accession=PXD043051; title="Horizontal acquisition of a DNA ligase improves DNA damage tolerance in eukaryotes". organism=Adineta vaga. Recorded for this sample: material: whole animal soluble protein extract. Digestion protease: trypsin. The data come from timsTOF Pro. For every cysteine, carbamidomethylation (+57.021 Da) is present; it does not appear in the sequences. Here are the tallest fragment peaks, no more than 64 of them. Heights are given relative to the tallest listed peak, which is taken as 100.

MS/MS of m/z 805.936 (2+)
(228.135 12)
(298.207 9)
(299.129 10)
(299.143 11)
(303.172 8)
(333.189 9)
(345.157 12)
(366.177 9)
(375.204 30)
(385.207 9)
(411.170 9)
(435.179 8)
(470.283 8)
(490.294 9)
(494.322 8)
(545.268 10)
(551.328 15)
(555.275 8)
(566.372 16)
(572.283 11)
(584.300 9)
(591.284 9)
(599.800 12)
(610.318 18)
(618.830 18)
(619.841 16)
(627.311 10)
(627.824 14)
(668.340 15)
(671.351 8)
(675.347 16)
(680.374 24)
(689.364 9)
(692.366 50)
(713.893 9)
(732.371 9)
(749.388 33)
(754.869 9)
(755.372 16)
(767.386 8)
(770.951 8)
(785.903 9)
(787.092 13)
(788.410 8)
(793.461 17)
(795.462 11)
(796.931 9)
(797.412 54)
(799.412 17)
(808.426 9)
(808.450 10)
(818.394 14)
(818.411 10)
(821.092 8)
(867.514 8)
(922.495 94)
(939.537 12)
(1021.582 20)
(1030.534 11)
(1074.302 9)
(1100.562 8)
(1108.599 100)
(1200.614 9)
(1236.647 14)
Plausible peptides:
- INFQSVEIETFKR, probability 0.99
Modifications: none
Calculated mass: 1609.8464 Da
Explained intensity: 54%
Neutral mass: 1609.857 Da
Residues whose order the peaks leave open: T10-R13
Identified fragments: b2 (228.135), b3 (375.204), y4 (551.328), b5-H2O (572.283), y10-NH3^2 (610.318), y10^2 (618.830), b6-H2O (671.351), y5 (680.374), b6 (689.364), y11^2 (692.366), y12^2 (749.388), y6 (793.461), parent-H2O^2 (796.931), parent-NH3^2 (797.412), b7 (818.411), y7 (922.495), y8 (1021.582), y9 (1108.599), y10 (1236.647)